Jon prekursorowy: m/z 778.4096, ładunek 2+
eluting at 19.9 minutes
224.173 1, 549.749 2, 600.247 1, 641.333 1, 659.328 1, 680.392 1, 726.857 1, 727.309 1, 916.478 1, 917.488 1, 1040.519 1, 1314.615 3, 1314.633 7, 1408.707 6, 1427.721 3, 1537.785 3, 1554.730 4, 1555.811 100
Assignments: y8 = 916.478 | y12 = 1314.633 | y13 = 1427.721 | b2-H2O = 224.173 | p = 1555.811
Candidate: KLPDADRQDLDAAK, 60% / anything else, 40%
Precursor neutral mass: 1554.805 Da

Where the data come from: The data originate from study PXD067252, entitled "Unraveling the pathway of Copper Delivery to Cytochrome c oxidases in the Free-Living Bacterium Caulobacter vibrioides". This one is from Caulobacter vibrioides NA1000. The sample: strain: NA1000; material: whole cells. Protease used: trypsin. Which instrument? timsTOF Pro.